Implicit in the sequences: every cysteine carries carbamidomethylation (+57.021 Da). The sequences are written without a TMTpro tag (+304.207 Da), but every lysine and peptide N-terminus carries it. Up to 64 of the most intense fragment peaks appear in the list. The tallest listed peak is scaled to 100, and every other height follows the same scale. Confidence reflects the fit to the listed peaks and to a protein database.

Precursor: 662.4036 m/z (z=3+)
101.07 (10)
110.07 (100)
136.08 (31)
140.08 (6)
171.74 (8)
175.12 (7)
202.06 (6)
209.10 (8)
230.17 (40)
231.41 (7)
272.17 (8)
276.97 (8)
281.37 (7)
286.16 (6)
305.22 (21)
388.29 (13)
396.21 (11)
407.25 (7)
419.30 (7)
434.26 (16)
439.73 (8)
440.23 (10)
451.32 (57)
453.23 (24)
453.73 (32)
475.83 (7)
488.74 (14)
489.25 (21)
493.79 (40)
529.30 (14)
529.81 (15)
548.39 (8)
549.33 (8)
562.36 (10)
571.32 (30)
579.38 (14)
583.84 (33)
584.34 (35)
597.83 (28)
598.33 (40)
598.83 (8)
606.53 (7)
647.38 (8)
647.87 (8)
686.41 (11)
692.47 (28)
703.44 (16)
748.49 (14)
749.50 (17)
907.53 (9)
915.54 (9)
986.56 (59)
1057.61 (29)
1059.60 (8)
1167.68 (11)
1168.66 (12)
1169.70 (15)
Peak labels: 451.32 y1 +K, 579.38 y2 +Q, 692.47 y3 +L, 703.44 b3 +RIE, 986.56 b6 +PAD, 493.79 b6^2+, 1057.61 b7 +A, 529.30 b7^2+, 597.83 b8^2+ +H, 647.38 b9^2+ +V, 562.36 y2-NH3, 1167.68 y8-H2O, 1168.66 y8-NH3, 686.41 b3-NH3, 209.10 int. AH, 101.07 Q immonium, 110.07 H immonium, 305.22 intact tag, 529.81 b7^2+ isotope, 598.33 b8^2+ isotope
Sequence: RIEPADAHVLQK
How sure: 0.99
PTMs: only the fixed ones
Chemical formula: C76[13C]14H151N21[15N]4O24
Precursor error: +8.8 ppm
Explained intensity: 51%
Cleavages seen: 7 of 11
Taxon: Mus musculus

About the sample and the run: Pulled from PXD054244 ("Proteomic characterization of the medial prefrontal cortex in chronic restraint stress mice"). The sample was obtained from Mus musculus. Sample details: material: medial prefrontal cortex. Peptides were produced with trypsin as the protease. Instrument: Orbitrap Fusion Lumos.